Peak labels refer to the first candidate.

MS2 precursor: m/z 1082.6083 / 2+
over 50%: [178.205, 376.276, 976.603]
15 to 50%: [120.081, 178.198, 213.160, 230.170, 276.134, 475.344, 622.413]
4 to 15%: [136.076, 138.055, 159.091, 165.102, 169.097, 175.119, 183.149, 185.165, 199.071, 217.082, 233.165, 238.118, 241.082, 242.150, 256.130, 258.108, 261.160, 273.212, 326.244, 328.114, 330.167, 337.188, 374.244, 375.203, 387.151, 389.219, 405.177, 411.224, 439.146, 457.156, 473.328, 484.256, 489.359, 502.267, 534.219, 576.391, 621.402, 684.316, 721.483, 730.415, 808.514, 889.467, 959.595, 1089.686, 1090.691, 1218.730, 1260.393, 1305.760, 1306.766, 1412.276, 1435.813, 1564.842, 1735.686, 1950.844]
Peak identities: {"y_1": 376.276, "y_2": 475.344, "y_3": 622.413, "y_4": 721.483, "y_5": 808.514, "y_7": 976.603, "y_8": 1089.686, "y_9": 1218.730, "y_10": 1305.760, "b_2": 213.160, "b_3": 326.244, "b_6": 730.415, "a_2": 185.165, "PA internal": 169.097, "ES-H2O internal": 199.071, "ES internal": 217.082, "IF-CO internal": 233.165, "PAS-H2O internal": 238.118, "PAS internal": 256.130, "QE internal": 258.108, "IF internal": 261.160, "FQ internal": 276.134, "SEI internal": 330.167, "LIF internal": 374.244, "QEE internal": 387.151, "IFQ internal": 389.219, "FQE internal": 405.177, "EIPA internal": 411.224, "PASVF internal": 502.267, "FQEE internal": 534.219, "imm F": 120.081, "intact tag": 230.170, "y_8 M+1": 1090.691, "y_10 M+1": 1306.766}
Rank 1: VLIFQEESEIPASVFVK(tmt) [near certain, 99%]
PTMs: a TMT 6/10/11-plex tag on K17
Molecular formula: C99[13C]4H163N20[15N]O29
Mass error: -0.4 ppm
Explained intensity: 67%
Backbone bonds with an ion: 12 of 16
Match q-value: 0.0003
From protein: Caveolae-associated protein 2 (Cavin2, Q63918)
Taxon: Mus musculus
Measured neutral mass: 2163.202 Da

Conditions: Taxonomy: Mus musculus. Sample conditions: run type: fraction series; material: liver; genotype: Hlcs floxed; time: 24 h fasted; tmt mix: eGFP-injected control and iCre-injected Hlcs liver knockout; fraction: 5. Protease: trypsin. The fragmentation method was HCD, and the measurements were made on Orbitrap Fusion Lumos.